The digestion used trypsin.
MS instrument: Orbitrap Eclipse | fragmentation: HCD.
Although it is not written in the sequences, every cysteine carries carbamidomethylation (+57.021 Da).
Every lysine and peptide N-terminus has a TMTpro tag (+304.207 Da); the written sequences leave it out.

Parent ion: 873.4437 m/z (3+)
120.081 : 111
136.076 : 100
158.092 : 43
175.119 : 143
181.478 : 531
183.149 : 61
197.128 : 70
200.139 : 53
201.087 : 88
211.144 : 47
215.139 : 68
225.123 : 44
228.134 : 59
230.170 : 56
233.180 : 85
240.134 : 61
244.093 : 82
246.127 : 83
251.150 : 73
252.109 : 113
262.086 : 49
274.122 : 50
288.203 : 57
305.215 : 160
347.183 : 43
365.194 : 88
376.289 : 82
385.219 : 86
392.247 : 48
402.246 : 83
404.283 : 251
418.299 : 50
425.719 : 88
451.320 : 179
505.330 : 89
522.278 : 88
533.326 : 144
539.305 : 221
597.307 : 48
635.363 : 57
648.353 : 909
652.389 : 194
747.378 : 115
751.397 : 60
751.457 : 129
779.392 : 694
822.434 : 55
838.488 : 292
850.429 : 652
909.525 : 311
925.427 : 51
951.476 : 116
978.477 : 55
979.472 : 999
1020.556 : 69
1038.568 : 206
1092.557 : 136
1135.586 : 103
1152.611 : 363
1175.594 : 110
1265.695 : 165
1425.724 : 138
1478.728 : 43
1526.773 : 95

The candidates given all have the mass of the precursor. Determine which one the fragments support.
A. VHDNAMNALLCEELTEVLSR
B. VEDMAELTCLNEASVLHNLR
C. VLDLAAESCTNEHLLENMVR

B fits best. Matched b and y ions: 2 for A, 20 for B and 3 for C.

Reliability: 99%
Marked peaks: y1 175.119, y2 288.203, y3 402.246, y4 539.305, y5 652.389, y6 751.457, y7 838.488, y8 909.525, y9 1038.568, y10 1152.611, y11 1265.695, y12 1425.724, y13 1526.773, b1 404.283, b2 533.326, b3 648.353, b4 779.392, b5 850.429, b6 979.472, b7 1092.557, y1-17 158.092, y3-17 385.219, y4-17 522.278, y5-17 635.363, y9-18 1020.556, y10-17 1135.586, b8-18 1175.594, a1 376.289, a2 505.330, a4 751.397, a5 822.434, a6 951.476, int. LT-18 197.128, int. LN-28 200.139, int. AE 201.087, int. LT 215.139, int. LN 228.134, int. NE 244.093, int. CL-28 246.127, int. LH 251.150, int. HN 252.109, int. TC 262.086, int. CL 274.122, int. LHN 365.194, intact tag 305.215